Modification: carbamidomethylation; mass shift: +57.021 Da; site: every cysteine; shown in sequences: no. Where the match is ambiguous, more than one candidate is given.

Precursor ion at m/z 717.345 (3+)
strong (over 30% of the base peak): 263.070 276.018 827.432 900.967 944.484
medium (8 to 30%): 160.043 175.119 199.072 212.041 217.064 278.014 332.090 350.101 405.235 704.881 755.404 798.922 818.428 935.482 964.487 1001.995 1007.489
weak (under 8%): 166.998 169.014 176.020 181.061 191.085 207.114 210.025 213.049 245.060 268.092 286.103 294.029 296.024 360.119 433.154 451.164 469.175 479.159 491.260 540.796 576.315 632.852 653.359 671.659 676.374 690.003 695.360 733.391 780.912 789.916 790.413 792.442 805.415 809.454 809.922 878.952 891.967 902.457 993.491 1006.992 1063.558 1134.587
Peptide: M[Oxidation]DSFGSTGSLAVGDRTYTIR - 99%
Formula: C90H144N26O33S | Matched intensity: 73% | Protein: Aconitate hydratase A (acnA, Q0RP21) | Position in protein: 1-20 | Protein's organism: Frankia alni | Residues the ladder does not order: G13-D14, T16-I19
What each peak is:
y16²⁺: 827.432
y17²⁺: 900.967
b2: 263.070
y18²⁺: 944.484
y15²⁺: 798.922
y14²⁺: 755.404
y13²⁺: 704.881
y1: 175.119
b3: 350.101
b2-CH4SO: 199.072
y19²⁺: 1001.995
b3-H2O: 332.090
y18-H2O²⁺: 935.482
y8-NH3: 964.487
y16-H2O²⁺: 818.428
y6²⁺: 405.235
b3-CH4SO: 286.103
b2-H2O: 245.060
y12²⁺: 676.374
y9-NH3: 1063.558
y17-H2O²⁺: 891.967
y10-NH3: 1134.587
y10²⁺: 576.315
y11²⁺: 632.852
y9²⁺: 540.796
y15-NH3²⁺: 790.413
b4-H2O: 479.159
y8²⁺: 491.260
y5: 653.359
y15-H2O²⁺: 789.916
y19-NH3²⁺: 993.491
y6-NH3: 792.442

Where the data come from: The origin of the sample is Frankia alni ACN14a. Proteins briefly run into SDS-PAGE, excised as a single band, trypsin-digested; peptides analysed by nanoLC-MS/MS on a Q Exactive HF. The sample: strain: ACN14a. Protease used: trypsin.